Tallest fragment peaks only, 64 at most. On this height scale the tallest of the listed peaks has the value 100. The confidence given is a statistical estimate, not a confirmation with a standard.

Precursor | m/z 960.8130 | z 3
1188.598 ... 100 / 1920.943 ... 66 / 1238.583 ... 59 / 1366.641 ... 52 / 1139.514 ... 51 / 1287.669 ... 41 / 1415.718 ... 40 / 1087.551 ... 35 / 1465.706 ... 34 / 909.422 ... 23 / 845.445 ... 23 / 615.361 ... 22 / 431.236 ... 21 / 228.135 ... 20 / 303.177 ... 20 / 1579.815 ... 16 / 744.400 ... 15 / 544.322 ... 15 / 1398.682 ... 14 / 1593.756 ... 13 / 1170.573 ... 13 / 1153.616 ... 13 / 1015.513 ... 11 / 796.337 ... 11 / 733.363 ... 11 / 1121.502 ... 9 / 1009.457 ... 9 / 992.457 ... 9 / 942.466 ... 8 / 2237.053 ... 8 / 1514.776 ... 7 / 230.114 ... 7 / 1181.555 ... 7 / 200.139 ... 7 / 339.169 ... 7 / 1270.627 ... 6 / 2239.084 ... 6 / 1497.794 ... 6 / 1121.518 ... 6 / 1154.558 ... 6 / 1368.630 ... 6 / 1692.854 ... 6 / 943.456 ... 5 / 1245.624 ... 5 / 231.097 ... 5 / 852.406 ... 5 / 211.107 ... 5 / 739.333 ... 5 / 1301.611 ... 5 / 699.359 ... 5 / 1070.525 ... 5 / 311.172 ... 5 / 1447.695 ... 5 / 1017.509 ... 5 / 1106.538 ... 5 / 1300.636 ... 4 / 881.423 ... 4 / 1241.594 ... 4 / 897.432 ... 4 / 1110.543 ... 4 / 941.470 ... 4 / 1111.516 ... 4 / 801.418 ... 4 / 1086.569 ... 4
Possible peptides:
1. AWH[Carbamidomethyl]ESQITEVQVQVTQNTEALQGAR [0.50]
2. AWHE[Carbamidomethyl]SQITEVQVQVTQNTEALQGAR [0.20]
3. another sequence or form [0.30]
Positional isomers that this scan does not fully resolve.
Observed mass: 2879.417 Da
Peak labels (first sequence):
1188.598 ... 100 "y11" / 1920.943 ... 66 "?" / 1238.583 ... 59 "b10" / 1366.641 ... 52 "b11" / 1139.514 ... 51 "b9" / 1287.669 ... 41 "y12" / 1415.718 ... 40 "y13" / 1087.551 ... 35 "y10" / 1465.706 ... 34 "b12" / 909.422 ... 23 "b7" / 845.445 ... 23 "y8" / 615.361 ... 22 "y6" / 431.236 ... 21 "y4" / 228.135 ... 20 "VQ internal" / 303.177 ... 20 "y3" / 1579.815 ... 16 "?" / 744.400 ... 15 "y7" / 544.322 ... 15 "y5" / 1398.682 ... 14 "y13-NH3" / 1593.756 ... 13 "b13" / 1170.573 ... 13 "y11-H2O" / 1153.616 ... 13 "?" / 1015.513 ... 11 "?" / 796.337 ... 11 "b6" / 733.363 ... 11 "b12++" / 1121.502 ... 9 "b9-H2O" / 1009.457 ... 9 "?" / 992.457 ... 9 "b8-H2O" / 942.466 ... 8 "y9-NH3" / 2237.053 ... 8 "?" / 1514.776 ... 7 "y14" / 230.114 ... 7 "TQ internal" / 1181.555 ... 7 "?" / 200.139 ... 7 "VQ-CO internal" / 339.169 ... 7 "?" / 1270.627 ... 6 "y12-NH3" / 2239.084 ... 6 "?" / 1497.794 ... 6 "?" / 1121.518 ... 6 "?" / 1154.558 ... 6 "?" / 1368.630 ... 6 "?" / 1692.854 ... 6 "b14" / 943.456 ... 5 "?" / 1245.624 ... 5 "?" / 231.097 ... 5 "TE internal" / 852.406 ... 5 "?" / 211.107 ... 5 "?" / 739.333 ... 5 "?" / 1301.611 ... 5 "?" / 699.359 ... 5 "y13-H2O++" / 1070.525 ... 5 "y10-NH3" / 311.172 ... 5 "?" / 1447.695 ... 5 "b12-H2O" / 1017.509 ... 5 "?" / 1106.538 ... 5 "?" / 1300.636 ... 4 "?" / 881.423 ... 4 "a7" / 1241.594 ... 4 "?" / 897.432 ... 4 "?" / 1110.543 ... 4 "?" / 941.470 ... 4 "y9-H2O" / 1111.516 ... 4 "a9" / 801.418 ... 4 "?" / 1086.569 ... 4 "?"

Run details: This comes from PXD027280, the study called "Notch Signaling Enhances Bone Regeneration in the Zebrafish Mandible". This one is from Danio rerio. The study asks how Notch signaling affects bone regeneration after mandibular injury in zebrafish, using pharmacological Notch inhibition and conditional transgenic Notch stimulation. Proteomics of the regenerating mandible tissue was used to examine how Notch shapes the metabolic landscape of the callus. Sample conditions: material: regenerating mandible tissue. Digestion protease: trypsin. The data come from Q Exactive HF. Fragment m/z values are singly charged equivalents where a charge could be assigned, and as recorded otherwise.